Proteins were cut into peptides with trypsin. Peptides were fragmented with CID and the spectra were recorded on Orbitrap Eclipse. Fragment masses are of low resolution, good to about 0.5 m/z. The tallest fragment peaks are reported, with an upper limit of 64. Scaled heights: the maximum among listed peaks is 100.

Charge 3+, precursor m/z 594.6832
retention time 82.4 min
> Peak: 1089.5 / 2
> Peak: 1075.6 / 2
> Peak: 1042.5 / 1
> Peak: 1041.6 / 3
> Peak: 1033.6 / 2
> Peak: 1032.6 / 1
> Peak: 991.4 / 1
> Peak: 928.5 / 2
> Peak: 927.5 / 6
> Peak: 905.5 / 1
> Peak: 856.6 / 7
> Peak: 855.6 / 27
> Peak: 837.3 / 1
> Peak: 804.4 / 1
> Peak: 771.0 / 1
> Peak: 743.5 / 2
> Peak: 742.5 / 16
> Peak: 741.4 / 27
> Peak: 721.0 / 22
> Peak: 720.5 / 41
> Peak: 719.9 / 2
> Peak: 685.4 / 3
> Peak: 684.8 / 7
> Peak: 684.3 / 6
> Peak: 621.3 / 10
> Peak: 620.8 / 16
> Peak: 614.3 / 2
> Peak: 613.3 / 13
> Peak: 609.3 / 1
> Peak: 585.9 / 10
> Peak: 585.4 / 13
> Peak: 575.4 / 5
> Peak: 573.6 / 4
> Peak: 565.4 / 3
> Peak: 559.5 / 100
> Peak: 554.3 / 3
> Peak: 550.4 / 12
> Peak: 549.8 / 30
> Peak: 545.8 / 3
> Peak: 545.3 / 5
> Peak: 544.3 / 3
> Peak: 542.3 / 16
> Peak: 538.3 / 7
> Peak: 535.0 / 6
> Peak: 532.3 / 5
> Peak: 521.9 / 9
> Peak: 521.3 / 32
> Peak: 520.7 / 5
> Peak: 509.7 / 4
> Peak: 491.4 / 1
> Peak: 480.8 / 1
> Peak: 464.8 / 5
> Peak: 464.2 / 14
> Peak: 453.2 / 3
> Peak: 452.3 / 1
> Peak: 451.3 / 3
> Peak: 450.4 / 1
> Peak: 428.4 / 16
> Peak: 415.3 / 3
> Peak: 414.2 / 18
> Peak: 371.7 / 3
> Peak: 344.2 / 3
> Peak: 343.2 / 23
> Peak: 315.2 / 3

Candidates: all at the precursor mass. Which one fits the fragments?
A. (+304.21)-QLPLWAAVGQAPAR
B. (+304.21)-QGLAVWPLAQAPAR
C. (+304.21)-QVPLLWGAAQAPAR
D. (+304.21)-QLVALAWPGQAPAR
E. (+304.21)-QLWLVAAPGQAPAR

Chosen: C ((+304.21)-QVPLLWGAAQAPAR).

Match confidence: 0.99
Peak annotations:
- y(3), 343.2
- y(4), 414.2
- y(4)+i, 415.3
- b(5)²⁺, 428.4
- y(9)²⁺, 464.2
- y(10)²⁺, 520.7
- b(2), 532.3
- y(5), 542.3
- b(7)²⁺, 549.8
- b(8)²⁺, 585.4
- y(6), 613.3
- y(6)+i, 614.3
- b(9)²⁺, 620.8
- b(10)²⁺, 684.8
- b(11)²⁺, 720.5
- y(8), 741.4
- b(5), 855.6
- b(5)+i, 856.6
- y(9), 927.5
- y(9)+i, 928.5
- b(6), 1041.6
- b(6)+i, 1042.5